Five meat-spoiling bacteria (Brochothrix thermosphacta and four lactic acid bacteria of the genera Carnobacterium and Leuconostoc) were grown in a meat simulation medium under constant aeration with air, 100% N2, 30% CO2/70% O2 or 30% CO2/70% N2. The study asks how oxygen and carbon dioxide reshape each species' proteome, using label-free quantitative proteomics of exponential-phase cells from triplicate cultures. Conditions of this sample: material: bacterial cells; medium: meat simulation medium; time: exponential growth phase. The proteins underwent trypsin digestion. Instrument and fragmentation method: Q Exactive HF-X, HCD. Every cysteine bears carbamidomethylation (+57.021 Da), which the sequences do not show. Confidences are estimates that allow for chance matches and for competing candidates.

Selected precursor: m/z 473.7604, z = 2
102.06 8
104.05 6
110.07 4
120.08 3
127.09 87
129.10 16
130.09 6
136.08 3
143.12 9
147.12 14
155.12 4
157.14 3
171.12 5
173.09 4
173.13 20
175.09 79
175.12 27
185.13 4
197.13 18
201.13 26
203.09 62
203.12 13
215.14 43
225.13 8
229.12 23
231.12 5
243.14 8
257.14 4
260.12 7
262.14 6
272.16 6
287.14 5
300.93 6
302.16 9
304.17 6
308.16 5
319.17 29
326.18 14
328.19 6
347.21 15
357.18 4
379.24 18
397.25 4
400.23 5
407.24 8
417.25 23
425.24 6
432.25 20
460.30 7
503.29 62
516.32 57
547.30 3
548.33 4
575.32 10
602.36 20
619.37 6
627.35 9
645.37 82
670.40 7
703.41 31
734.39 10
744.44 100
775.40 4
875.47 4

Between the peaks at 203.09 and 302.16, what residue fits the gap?
The distance between the peaks is 99.07, which fits the residue mass of valine (V), 99.07.

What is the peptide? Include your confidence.
AMVEVLER
Confidence: 0.99

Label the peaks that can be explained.
744.44 y6
645.37 y5
175.09 a2
203.09 b2
516.32 y4
215.14 internal LE-CO
175.12 y1
201.13 internal VE-CO
417.25 y3
229.12 internal VE
302.16 b3
627.35 y5-H2O
102.06 immonium E
243.14 internal LE
225.13 internal LE-H2O
304.17 y2
104.05 immonium M
328.19 internal VEV
231.12 internal MV
400.23 y3-NH3
287.14 y2-NH3
875.47 y7

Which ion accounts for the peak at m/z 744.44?
The peak at m/z 744.44 is assigned to y6, which represents the last 6 residues (VEVLER), charge 1+.

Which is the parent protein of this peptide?
Iron-sulfur oxidase component (lutA, A0A1D2K8Z4, Brochothrix thermosphacta), residues 21 to 28.

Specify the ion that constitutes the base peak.
The ion observed at m/z 744.44 is y6. It represents the last 6 residues (VEVLER), charge 1+.